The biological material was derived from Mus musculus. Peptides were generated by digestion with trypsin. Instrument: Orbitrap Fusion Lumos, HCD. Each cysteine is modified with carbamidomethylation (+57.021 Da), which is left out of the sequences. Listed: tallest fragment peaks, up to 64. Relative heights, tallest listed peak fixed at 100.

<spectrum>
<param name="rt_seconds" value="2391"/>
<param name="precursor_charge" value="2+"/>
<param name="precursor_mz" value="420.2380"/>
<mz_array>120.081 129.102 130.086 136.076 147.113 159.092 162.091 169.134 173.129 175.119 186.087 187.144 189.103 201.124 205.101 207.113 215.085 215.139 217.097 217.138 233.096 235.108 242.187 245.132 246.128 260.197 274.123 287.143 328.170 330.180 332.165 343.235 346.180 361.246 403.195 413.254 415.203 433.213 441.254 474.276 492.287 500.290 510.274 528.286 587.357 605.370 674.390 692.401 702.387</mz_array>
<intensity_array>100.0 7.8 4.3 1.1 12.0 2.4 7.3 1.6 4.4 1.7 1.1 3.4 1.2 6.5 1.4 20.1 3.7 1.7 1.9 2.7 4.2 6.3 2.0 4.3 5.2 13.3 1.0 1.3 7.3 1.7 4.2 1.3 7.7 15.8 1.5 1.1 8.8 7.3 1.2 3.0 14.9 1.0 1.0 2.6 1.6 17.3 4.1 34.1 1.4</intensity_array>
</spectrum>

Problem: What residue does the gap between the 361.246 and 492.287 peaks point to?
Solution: They sit 131.041 apart, and that matches methionine (M) (residue mass 131.040).

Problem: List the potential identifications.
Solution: FSLMTLK (prob. 99%)

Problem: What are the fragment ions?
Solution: 147.113 (y(1)); 260.197 (y(2)); 361.246 (y(3)); 492.287 (y(4)); 605.370 (y(5)); 692.401 (y(6)); 235.108 (b(2)); 129.102 (y(1)-18); 130.086 (y(1)-17); 242.187 (y(2)-18); 343.235 (y(3)-18); 474.276 (y(4)-18); 587.357 (y(5)-18); 674.390 (y(6)-18); 217.097 (b(2)-18); 330.180 (b(3)-18); 207.113 (a(2)); 173.129 (internal SL-28); 187.144 (internal TL-28); 201.124 (internal SL); 205.101 (internal MT-28); 215.085 (internal MT-18); 215.139 (internal TL); 217.138 (internal LM-28); 233.096 (internal MT); 245.132 (internal LM); 328.170 (internal LMT-18); 332.165 (internal SLM); 346.180 (internal LMT); 433.213 (internal SLMT); 120.081 (F immonium)

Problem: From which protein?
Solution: Cytochrome P450 2C44 (Cyp2c23, E9Q5K4), residues 130 to 136.

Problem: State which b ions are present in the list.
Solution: b2.